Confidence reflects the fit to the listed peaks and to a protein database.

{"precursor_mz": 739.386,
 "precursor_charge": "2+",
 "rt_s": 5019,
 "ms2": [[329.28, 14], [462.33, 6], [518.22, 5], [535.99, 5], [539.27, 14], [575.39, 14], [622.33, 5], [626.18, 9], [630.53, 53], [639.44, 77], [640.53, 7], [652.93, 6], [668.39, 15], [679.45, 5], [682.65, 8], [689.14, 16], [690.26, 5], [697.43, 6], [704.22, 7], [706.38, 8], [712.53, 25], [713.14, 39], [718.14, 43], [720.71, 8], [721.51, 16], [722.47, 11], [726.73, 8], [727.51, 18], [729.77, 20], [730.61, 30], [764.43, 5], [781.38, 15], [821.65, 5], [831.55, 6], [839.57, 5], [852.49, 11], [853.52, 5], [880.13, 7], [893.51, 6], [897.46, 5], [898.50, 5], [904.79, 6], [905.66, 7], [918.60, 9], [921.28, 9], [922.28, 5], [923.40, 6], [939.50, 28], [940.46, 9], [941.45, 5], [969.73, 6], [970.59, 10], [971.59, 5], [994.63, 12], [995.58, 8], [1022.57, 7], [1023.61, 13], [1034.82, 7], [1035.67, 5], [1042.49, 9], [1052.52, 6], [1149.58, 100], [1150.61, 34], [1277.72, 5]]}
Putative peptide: TVQPISALENSYR
Reliability: 99%
Modifications: none | Formula: C64H104N18O22 | Monoisotopic mass: 1476.7573 Da | Intensity explained: 51% | Backbone bonds with an ion: 7 of 12 | Order not fixed by the main ion series: I5-S6, E9-R13
Matched peaks: 668.39 = y5; 781.38 = y6; 852.49 = y7; 1052.52 = y9; 1149.58 = y10; 575.39 = y10++; 1277.72 = y11; 639.44 = y11++; 689.14 = y12++; 329.28 = b3; 697.43 = b7; 764.43 = y6-NH3; 630.53 = y11-H2O++; 679.45 = b7-H2O; 539.27 = y4 or b5; 939.50 = y8 or b9; 730.61 = p-H2O++; 853.52 = y7 13C; 1150.61 = y10 13C

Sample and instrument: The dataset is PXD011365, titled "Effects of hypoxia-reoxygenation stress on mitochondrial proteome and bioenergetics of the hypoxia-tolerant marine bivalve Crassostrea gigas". Organism of origin: Magallana gigas. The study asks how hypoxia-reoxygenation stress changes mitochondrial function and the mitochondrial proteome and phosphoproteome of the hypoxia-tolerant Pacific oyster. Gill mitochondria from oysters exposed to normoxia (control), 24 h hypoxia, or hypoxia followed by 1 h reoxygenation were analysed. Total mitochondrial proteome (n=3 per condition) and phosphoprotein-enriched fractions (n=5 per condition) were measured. Sample details: material: gill mitochondria; extract: phosphoprotein-enriched mitochondrial proteins. Proteolysis was carried out with trypsin. Fragment ions were generated by CID. Fragment tolerance: 0.5 m/z.